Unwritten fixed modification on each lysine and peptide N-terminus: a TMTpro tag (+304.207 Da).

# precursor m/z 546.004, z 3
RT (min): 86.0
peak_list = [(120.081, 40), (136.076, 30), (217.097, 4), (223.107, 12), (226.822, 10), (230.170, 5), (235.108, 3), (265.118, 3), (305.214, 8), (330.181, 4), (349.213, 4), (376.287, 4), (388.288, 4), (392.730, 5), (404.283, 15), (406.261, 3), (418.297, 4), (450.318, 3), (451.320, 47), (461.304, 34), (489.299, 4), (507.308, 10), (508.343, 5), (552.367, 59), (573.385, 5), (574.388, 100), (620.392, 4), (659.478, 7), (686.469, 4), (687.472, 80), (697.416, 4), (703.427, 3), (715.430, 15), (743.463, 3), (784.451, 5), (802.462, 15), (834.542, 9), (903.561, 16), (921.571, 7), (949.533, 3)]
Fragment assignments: 451.320 y1 | 552.367 y2 | 715.430 y3 | 802.462 y4 | 949.533 y5 | 404.283 b1 | 461.304 b2 | 574.388 b3 | 687.472 b4 | 834.542 b5 | 921.571 b6 | 697.416 y3-H2O | 349.213 y3-H2O(2+) | 784.451 y4-H2O | 392.730 y4-H2O(2+) | 903.561 b6-H2O | 376.287 a1 | 659.478 a4 | 217.097 int FS-H2O | 235.108 int FS | 265.118 int YT | 120.081 imm(F) | 136.076 imm(Y) | 305.214 intact tag
Rank 1: VGLLFSYTK [firm]
Formula: C66[13C]14H128N12[15N]4O19 | Calculated monoisotopic mass: 1634.9893 Da | Observed mass: 1634.990 Da

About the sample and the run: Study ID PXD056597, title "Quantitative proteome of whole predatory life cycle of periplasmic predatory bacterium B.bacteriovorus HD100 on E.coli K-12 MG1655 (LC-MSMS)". The material is from Bdellovibrio bacteriovorus HD100. Experimental condition: strain: HD100 and K-12 MG1655; material: cell pellet; genotype: wild type; medium: Ca/HEPES buffer. Digestion was done with trypsin. The instrument used was Orbitrap Fusion Lumos.